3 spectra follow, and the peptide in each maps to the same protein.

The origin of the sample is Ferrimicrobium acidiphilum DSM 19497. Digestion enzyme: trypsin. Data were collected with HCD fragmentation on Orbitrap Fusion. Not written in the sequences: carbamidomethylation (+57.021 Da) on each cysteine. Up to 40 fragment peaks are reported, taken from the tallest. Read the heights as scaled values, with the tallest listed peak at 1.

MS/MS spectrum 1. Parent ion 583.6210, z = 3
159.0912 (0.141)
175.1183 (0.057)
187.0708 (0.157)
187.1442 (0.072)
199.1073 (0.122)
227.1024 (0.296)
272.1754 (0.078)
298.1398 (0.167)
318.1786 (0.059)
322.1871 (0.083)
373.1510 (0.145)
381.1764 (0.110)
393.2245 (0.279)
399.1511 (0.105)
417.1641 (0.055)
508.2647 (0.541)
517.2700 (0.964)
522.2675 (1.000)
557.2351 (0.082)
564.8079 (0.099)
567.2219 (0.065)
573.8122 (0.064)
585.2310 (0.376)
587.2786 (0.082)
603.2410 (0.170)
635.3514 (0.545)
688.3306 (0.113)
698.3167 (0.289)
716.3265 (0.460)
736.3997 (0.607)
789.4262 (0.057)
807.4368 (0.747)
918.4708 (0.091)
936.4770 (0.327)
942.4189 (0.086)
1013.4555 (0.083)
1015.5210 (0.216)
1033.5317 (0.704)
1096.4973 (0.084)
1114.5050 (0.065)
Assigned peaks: 175.1183 is y1 +R; 322.1871 is y2 +F; 393.2245 is y3 +A; 522.2675 is y4 +E; 635.3514 is y5 +I; 318.1786 is y5²⁺; 736.3997 is y6 +T; 807.4368 is y7 +A; 936.4770 is y8 +E; 1033.5317 is y9 +P; 517.2700 is y9²⁺; 573.8122 is y10²⁺ +L; 417.1641 is b4; 603.2410 is b5 +W; 716.3265 is b6 +L; 942.4189 is b8 +PE; 1013.4555 is b9 +A; 1114.5050 is b10 +T; 789.4262 is y7-H2O; 918.4708 is y8-H2O; 1015.5210 is y9-H2O; 508.2647 is y9-H2O²⁺; 564.8079 is y10-H2O²⁺; 399.1511 is b4-H2O; 585.2310 is b5-H2O; 698.3167 is b6-H2O; 1096.4973 is b10-H2O; 688.3306 is a6; 187.0708 is int(GE); 199.1073 is int(PE-CO); 227.1024 is int(PE); 298.1398 is int(PEA); 373.1510 is int(GEW); 159.0912 is Imm-W
Peptide matches:
* ETGEWLPEATIEAFR, probability 99%

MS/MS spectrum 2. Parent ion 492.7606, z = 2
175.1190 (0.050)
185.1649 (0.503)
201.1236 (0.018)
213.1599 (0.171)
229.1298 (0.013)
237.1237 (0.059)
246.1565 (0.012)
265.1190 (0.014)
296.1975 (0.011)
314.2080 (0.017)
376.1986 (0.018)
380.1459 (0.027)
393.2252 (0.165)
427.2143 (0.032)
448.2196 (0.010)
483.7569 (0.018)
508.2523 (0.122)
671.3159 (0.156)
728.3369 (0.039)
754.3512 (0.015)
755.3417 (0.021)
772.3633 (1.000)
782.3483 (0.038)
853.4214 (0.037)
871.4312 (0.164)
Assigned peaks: 175.1190 is y1 +R; 246.1565 is y2 +A; 393.2252 is y3 +F; 508.2523 is y4 +D; 671.3159 is y5 +Y; 772.3633 is y6 +T; 871.4312 is y7 +V; 213.1599 is b2 +IV; 314.2080 is b3 +T; 229.1298 is y2-NH3; 376.1986 is y3-NH3; 754.3512 is y6-H2O; 755.3417 is y6-NH3; 853.4214 is y7-H2O; 427.2143 is y7-H2O²⁺; 296.1975 is b3-H2O; 185.1649 is a2; 483.7569 is prec-H2O²⁺; 201.1236 is int(VT); 237.1237 is int(TY-CO); 265.1190 is int(TY); 380.1459 is int(TYD)
Peptide matches:
* IVTYDFAR, probability 99%

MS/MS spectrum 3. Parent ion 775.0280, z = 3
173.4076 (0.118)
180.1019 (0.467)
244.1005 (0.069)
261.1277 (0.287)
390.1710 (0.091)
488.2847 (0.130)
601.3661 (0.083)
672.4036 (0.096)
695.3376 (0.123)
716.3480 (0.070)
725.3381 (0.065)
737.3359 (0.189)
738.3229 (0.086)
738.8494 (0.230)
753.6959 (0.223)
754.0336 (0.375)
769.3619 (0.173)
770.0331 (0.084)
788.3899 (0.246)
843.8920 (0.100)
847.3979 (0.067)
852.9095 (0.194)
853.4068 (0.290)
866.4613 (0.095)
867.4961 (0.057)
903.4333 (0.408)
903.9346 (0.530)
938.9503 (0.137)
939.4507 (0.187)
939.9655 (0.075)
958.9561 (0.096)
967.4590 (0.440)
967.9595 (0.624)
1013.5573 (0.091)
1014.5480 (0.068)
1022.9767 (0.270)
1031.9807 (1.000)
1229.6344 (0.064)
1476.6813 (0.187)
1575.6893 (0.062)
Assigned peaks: 488.2847 is y4; 601.3661 is y5 +I; 672.4036 is y6 +A; 1013.5573 is y9 +FGH; 1229.6344 is y11 +SE; 695.3376 is y12²⁺ +C; 1476.6813 is y13 +S; 738.8494 is y13²⁺; 788.3899 is y14²⁺ +V; 852.9095 is y15²⁺ +E; 903.4333 is y16²⁺ +T; 938.9503 is y17²⁺ +A; 967.4590 is y18²⁺ +G; 1031.9807 is y19²⁺ +E; 737.3359 is y20³⁺ +M[Oxidation]; 261.1277 is b2 +LM[Oxidation]; 390.1710 is b3 +E; 847.3979 is b8; 843.8920 is y15-H2O²⁺; 958.9561 is y18-NH3²⁺; 1022.9767 is y19-H2O²⁺; 753.6959 is prec-CH4SO³⁺; 769.3619 is prec-NH3³⁺; 754.0336 is prec-CH4SO³⁺ M+1; 853.4068 is y15²⁺ M+1; 903.9346 is y16²⁺ M+1; 939.4507 is y17²⁺ M+1; 967.9595 is y18²⁺ M+1
Peptide matches:
* LM[Oxidation]EGATEVSCSEFGHAIAERI, probability 99%

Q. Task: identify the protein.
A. Isocitrate dehydrogenase [NADP] (icd2, A0A0D8FUQ2).

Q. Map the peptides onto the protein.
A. ETGEWLPEATIEAFR (66-80), IVTYDFAR (370-377), LMEGATEVSCSEFGHAIAERI (378-398).

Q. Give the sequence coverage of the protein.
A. 44 of the 398 residues, or 11%.